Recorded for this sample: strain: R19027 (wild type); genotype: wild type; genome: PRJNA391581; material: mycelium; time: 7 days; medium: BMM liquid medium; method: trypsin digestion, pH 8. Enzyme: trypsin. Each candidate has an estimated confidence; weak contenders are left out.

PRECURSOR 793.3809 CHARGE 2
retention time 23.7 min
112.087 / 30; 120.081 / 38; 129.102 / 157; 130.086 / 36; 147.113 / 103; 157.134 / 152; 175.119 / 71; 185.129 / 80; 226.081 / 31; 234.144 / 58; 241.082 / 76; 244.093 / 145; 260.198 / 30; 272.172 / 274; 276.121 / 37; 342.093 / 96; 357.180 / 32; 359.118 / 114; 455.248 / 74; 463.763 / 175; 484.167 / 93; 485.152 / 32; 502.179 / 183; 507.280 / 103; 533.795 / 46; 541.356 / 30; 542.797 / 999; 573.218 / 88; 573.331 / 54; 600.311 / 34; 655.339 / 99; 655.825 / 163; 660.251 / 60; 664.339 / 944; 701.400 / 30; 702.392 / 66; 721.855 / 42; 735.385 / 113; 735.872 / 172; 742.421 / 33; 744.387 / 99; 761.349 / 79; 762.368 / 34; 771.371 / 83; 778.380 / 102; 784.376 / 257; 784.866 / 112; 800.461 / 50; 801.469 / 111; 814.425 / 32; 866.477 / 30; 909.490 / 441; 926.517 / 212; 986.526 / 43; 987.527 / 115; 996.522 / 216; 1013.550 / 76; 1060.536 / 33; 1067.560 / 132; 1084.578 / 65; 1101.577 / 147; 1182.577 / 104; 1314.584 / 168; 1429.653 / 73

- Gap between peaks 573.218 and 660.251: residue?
  The spacing comes out at 87.033. That corresponds to serine (S), residue mass 87.032.

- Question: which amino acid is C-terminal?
  Arginine, i.e. R.

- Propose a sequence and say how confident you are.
  #1 [+42.0106]-TDQDASPSSNLRPR | 0.99

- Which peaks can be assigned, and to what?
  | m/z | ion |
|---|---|
| 112.087 | Imm-R-NH3 |
| 175.119 | y1 |
| 241.082 | b2-H2O |
| 244.093 | internal DQ |
| 272.172 | y2 |
| 359.118 | internal DQD |
| 455.248 | y8-NH3^2 |
| 463.763 | y8^2 |
| 484.167 | b4-H2O |
| 485.152 | b4-NH3 |
| 502.179 | b4 |
| 507.280 | y9^2 |
| 533.795 | y10-H2O^2 |
| 541.356 | y4 |
| 542.797 | y10^2 |
| 573.218 | b5 |
| 600.311 | y11^2 |
| 655.339 | y12-H2O^2 |
| 655.825 | y12-NH3^2 |
| 660.251 | b6 |
| 664.339 | y12^2 |
| 721.855 | y13^2 |
| 784.376 | precursor-H2O^2 |
| 784.866 | precursor-NH3^2 |
| 909.490 | y8-NH3 |
| 926.517 | y8 |
| 996.522 | y9-NH3 |
| 1013.550 | y9 |
| 1067.560 | y10-NH3 |
| 1084.578 | y10 |
| 1182.577 | y11-NH3 |
| 1314.584 | b12 |

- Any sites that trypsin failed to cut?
  It has none.